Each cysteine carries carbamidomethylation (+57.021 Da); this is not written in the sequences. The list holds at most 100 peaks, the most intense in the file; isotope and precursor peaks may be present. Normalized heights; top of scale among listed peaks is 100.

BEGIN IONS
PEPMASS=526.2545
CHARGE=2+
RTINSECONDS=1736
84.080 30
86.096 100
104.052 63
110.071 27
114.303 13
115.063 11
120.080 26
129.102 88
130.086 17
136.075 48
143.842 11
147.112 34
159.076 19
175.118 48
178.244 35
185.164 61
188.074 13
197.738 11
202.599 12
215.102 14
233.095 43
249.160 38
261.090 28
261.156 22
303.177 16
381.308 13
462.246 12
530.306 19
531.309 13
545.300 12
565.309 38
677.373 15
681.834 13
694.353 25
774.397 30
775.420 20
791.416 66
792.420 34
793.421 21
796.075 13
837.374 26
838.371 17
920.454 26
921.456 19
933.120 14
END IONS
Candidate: MENFNIQR
Probability correct: 99%
Chemical formula: C44H70N14O14S; Monoisotopic mass: 1050.4917 Da; Mass error: +2.6 ppm; Share of listed intensity explained: 42%; Cleavages seen: 6 of 7; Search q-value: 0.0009; Precursor neutral mass: 1050.494 Da; Stretches of unproven order: N5-I6
Peaks accounted for: imm L/I = 86.096, imm M = 104.052, imm F = 120.080, y1 = 175.118, a2 = 233.095, b2 = 261.090, y2 = 303.177, y4 = 530.306, y4 13C = 531.309, y5 = 677.373, y6 = 791.416, y6 13C = 792.420, y6 13C2 = 793.421, y7 = 920.454, y7 13C = 921.456

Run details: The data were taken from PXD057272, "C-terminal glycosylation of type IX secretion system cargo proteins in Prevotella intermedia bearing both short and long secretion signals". Biological source: Prevotella intermedia ATCC 25611 = DSM 20706. Sample conditions: strain: ATCC 25611; medium: brain-heart infusion and tryptic soy broth with hemin, vitamin K and cysteine; time: 24 h growth. The protease used was trypsin. Source instrument: Orbitrap Fusion Lumos.